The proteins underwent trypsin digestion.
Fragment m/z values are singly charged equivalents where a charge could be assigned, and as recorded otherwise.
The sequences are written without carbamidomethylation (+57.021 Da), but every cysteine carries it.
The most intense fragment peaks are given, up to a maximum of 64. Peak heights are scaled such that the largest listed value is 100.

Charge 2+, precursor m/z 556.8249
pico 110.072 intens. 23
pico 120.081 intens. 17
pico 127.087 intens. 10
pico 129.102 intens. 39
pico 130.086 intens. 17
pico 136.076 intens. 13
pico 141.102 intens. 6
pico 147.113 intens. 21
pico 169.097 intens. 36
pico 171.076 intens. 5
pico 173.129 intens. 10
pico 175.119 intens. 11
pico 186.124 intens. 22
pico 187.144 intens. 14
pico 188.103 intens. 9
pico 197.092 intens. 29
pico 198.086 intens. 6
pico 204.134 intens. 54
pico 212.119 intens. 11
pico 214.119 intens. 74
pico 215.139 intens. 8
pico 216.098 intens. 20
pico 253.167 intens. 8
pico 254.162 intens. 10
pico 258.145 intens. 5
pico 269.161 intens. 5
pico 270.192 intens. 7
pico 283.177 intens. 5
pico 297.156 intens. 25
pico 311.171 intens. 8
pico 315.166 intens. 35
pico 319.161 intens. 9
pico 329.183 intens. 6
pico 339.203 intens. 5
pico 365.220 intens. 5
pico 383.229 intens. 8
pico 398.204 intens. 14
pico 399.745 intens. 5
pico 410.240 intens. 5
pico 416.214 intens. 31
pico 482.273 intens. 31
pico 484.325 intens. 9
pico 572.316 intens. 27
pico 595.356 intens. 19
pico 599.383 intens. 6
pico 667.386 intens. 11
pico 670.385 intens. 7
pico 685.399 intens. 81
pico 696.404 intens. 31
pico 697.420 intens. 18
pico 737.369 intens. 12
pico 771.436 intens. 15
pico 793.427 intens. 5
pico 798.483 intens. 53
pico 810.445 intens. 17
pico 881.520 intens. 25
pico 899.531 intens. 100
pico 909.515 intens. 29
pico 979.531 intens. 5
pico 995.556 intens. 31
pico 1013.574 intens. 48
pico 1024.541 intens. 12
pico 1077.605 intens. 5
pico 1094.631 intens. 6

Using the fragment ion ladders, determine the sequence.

The precursor m/z of 556.8249 at charge 2+ translates to a neutral mass of 1111.635 Da.

The y ladder begins at 19.018 (water plus a proton) and is read from the C-terminus:
y1 147.113: +128.095 = K
y2 204.134: +57.021 = G
y3 319.161: +115.027 = D
y4 416.214: +97.053 = P
y5 572.316: +156.102 = R
y6 685.399: +113.083 = L/I
y7 798.483: +113.084 = L/I
y8 899.531: +101.048 = T
y9 1013.574: +114.043 = N
From the end of the y ladder to the whole peptide (MH+): 99.07 = V

b series, N-terminal residue first, counted from a proton (1.007):
b2 214.119: +213.112 = a mass that would fit G + R, or N + V
b3 315.166: +101.047 = T
b ion 909.515: +594.349 = an unassigned stretch
How far from the last b ion to MH+ minus water? 185.12 = a mass that would fit G + K

Match = VNTLIRPDGK, mass (calc.) = 1111.635 Da. Telling L from I takes more than these masses.

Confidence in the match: firm
Peaks accounted for: 129.10 y(1)-18 | 130.09 y(1)-17 | 147.11 y(1) | 186.12 a(2) | 187.14 int TL-28 | 188.10 int NT-28 | 197.09 b(2)-17 | 198.09 int NT-18 | 204.13 y(2) | 214.12 b(2) | 215.14 int TL | 216.10 int NT | 254.16 int RP | 270.19 int IR | 297.16 b(3)-18 | 311.17 int NTL-18 | 315.17 b(3) | 319.16 y(3) | 329.18 int NTL | 398.20 y(4)-18 | 399.75 y(7)^2 | 410.24 b(4)-18 | 416.21 y(4) | 482.27 int IRPD | 484.33 int TLIR | 572.32 y(5) | 667.39 y(6)-18 | 685.40 y(6) | 798.48 y(7) | 881.52 y(8)-18 | 899.53 y(8) | 909.52 b(8) | 995.56 y(9)-18 | 1013.57 y(9)